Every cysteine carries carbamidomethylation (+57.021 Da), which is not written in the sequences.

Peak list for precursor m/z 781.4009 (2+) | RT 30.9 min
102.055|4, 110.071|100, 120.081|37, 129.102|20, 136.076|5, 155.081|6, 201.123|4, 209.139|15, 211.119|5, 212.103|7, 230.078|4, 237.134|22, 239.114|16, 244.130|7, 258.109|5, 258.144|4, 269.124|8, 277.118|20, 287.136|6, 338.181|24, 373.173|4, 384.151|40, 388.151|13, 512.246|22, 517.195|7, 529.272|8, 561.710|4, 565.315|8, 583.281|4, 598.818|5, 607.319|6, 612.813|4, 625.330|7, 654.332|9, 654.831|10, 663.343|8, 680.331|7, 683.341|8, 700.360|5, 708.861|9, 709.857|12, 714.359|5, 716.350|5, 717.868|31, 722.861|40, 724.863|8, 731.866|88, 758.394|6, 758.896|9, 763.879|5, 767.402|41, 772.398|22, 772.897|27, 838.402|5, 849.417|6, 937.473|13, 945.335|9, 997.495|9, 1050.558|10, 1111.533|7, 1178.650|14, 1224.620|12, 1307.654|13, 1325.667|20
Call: IGSLDNITHVPGGGN(-17.03)K
Conf.: very low
Measured neutral mass: 1560.787 Da
Peak identities:
244.130  y2+
512.246  y6+
849.417  y9+
724.863  y15++
258.144  b3+
1050.558  b10+
129.102  y1-H2O+
716.350  y15-NH3++
583.281  b6-NH3+
772.398  parent-H2O++
772.897  parent-NH3++
212.103  internal-PGG
269.124  internal-PGGG
338.181  internal-THV
373.173  internal-GSLD
110.071  imm(H)

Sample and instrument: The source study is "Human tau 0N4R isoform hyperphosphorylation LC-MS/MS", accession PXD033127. Sample origin: Homo sapiens. Sample details: material: recombinant tau 0N4R protein; genotype: wild type tau; treatment: PKA then GSK-3beta phosphorylation. Proteins were subjected to digestion with trypsin. For these measurements the instrument was Q Exactive.